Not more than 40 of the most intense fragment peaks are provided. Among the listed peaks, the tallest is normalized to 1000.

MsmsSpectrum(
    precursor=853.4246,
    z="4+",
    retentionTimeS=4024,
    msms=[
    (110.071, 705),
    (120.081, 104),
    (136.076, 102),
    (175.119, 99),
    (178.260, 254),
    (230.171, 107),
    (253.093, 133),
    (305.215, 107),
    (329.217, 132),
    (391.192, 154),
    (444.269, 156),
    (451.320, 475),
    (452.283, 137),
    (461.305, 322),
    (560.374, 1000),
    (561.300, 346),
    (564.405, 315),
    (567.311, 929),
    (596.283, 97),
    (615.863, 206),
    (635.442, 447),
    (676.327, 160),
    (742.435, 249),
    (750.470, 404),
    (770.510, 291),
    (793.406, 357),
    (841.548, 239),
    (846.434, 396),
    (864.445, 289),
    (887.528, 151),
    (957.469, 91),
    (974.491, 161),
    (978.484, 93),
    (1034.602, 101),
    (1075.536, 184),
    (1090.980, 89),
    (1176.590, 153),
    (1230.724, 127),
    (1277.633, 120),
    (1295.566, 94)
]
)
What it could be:
#1 [TMTpro]-FDPEANSDDAC[Carbamidomethyl]TYHPGVPVFHDALK[TMTpro]	almost certain, 99%
Mods: a TMTpro tag on the N-terminus, carbamidomethylation on C11 and a TMTpro tag on K25 | Molecular formula: C140[13C]14H226N34[15N]4O47S | Theoretical neutral mass: 3409.6534 Da | Matched intensity: 62% | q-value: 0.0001 | Observed mass: 3409.669 Da | Stretches of unproven order: P3-E4, S7-D9, A10-H14, P15-V17, P18-V19
Fragment assignments: 110.071 imm. H | 120.081 imm. F | 136.076 imm. Y | 253.093 int HD | 305.215 whole tag | 444.269 y5^2 | 451.320 y1 | 452.283 b1 | 564.405 y2 | 567.311 b2 | 596.283 int PVFHD | 615.863 y8^2 | 635.442 y3 | 742.435 y11^2 | 750.470 y4 | 793.406 b4 | 846.434 b5-H2O | 864.445 b5 | 887.528 y5 | 978.484 b6 | 1034.602 y6 | 1090.980 b17^2 | 1230.724 y8 | 1295.566 b9

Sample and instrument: Organism of origin: Mus musculus. Sample details: material: heart. Digestion protease: trypsin. Fragmentation by HCD; spectra measured on Orbitrap Fusion Lumos.